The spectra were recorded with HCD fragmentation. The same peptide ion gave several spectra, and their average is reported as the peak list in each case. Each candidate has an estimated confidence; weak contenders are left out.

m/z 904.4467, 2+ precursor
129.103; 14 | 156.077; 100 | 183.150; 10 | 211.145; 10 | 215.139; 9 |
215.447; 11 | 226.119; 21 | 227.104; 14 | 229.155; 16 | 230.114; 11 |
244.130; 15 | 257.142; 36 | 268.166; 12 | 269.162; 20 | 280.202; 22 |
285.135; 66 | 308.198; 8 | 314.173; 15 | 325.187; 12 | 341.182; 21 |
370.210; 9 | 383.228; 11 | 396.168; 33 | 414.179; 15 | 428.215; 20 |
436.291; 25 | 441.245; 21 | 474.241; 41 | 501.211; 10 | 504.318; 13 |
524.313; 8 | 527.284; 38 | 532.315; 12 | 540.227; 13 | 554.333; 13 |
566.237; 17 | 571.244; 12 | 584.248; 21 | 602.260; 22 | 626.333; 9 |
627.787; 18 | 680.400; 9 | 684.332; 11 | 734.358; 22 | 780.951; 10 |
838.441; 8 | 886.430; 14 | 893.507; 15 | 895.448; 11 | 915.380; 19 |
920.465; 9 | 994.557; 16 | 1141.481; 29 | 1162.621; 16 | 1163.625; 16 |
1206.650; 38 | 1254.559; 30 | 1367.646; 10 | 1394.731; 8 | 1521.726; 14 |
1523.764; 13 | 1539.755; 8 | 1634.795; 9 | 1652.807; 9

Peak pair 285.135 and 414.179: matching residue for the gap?
gap=129.044; residue=glutamate (E); residue mass=129.043

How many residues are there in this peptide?
16 residues in total.

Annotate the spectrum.
y1 +H (156.077); y2 +I (269.162); y3 +T (370.210); y4 +A (441.245); y5 +I (554.333); y8 +PEI (893.507); y9 +T (994.557); y11 +PD (1206.650); y13 +ST (1394.731); y14 +E (1523.764); b2 +HF (285.135); b3 +E (414.179); b4 +S (501.211); b5 +T (602.260); b8 +PDT (915.380); b10 +PE (1141.481); b10(2+) (571.244); b11 +I (1254.559); b11(2+) (627.787); b12 +I (1367.646); b12(2+) (684.332); b14 +AT (1539.755); b15 +I (1652.807); b3-H2O (396.168); b5-H2O (584.248); b14-H2O (1521.726); b15-H2O (1634.795); a2 (257.142); parent-H2O(2+) (895.448); int(TI) (215.139); int(PE) (227.104); int(PEIIA) (524.313); int(PDTPE) (540.227)

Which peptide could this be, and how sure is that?
HFESTPDTPEIIATIH (0.99)

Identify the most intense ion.
You are looking at y1 at m/z 156.077, which corresponds to the last residue (H), charge 1+.

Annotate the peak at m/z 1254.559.
m/z 1254.559 = b11; the first 11 residues (HFESTPDTPEI), charge 1+.

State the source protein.
Aerobic respiration control protein ArcA (arcA, P0A9Q1), residues 211 to 226.